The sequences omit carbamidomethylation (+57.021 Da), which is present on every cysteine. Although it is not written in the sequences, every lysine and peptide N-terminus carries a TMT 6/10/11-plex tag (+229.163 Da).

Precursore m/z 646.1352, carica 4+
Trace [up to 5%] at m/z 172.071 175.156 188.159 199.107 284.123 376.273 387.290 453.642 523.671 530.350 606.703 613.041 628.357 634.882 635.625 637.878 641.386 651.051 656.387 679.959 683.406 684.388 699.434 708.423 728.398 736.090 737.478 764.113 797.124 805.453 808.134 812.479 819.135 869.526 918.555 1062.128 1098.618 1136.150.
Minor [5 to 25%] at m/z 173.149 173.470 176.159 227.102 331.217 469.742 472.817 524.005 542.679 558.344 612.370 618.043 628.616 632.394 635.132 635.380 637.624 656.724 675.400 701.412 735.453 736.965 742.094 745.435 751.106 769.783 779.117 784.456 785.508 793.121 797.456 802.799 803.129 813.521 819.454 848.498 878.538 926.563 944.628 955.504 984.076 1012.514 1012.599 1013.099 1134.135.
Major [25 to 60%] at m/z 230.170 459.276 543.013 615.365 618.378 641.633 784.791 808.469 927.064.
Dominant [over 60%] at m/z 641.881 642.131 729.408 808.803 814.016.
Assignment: unidentified

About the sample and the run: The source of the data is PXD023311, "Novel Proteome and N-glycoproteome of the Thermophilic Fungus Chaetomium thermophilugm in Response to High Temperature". This one is from Thermochaetoides thermophila. Sample conditions: strain: CGMCC 3.17990; material: mycelium; medium: CCM medium; time: 3 days growth; temperature: 30, 50 and 55 °C mixed in one TMT set; fraction: 17. Protein cleavage by trypsin. Run on Q Exactive Plus, fragmented with HCD.